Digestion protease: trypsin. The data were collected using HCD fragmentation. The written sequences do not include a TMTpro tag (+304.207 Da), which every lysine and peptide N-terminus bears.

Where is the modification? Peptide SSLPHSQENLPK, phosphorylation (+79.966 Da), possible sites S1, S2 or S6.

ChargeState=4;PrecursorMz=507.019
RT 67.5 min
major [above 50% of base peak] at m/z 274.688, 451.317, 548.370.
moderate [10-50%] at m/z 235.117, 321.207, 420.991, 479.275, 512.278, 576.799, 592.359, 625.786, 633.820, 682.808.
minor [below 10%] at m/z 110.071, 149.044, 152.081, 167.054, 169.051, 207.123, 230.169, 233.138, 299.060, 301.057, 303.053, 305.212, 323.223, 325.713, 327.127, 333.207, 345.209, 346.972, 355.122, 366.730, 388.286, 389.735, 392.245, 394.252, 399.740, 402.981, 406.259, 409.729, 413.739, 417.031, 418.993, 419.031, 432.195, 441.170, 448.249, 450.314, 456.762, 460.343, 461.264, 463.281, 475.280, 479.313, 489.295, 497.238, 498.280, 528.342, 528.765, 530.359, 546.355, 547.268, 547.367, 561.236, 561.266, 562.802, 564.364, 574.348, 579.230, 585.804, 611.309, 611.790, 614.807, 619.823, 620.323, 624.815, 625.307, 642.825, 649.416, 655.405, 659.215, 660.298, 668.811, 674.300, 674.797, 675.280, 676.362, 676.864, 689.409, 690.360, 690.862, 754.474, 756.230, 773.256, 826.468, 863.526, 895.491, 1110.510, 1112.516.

Looking at b2 at 479.275, b3 at 592.359 and b5 at 826.468, the match is with S6, not with S2. S6, not S1, is consistent with b2 at 479.275, b3 at 592.359 and b5 at 826.468. Site assignment: S6 (SSLPHS[Phospho]QENLPK).

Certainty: 99%
What each peak is: Imm-H at 110.07, PH-CO internal at 207.12, PH internal at 235.12, y2(2+) at 274.69, cleaved tag at 305.21, b1 at 392.25, b5(2+) at 413.74, b6-H3PO4(2+) at 448.25, y1 at 451.32, b2-H2O at 461.26, b2 at 479.28, b6(2+) at 497.24, b7-H3PO4(2+) at 512.28, y2-H2O at 530.36, y2 at 548.37, b7(2+) at 561.27, a3 at 564.36, b3-H2O at 574.35, b8-H3PO4(2+) at 576.80, b3 at 592.36, b8(2+) at 625.79, b9-H3PO4(2+) at 633.82, PHS[Phospho]QE internal at 659.22, b9-NH3(2+) at 674.30, b9-NH3(2+) 13C at 674.80, b9(2+) at 682.81, b4 at 689.41, b10-H3PO4(2+) at 690.36, b10-H3PO4(2+) 13C at 690.86, PHS[Phospho]QEN internal at 773.26, b5 at 826.47, b6-H3PO4 at 895.49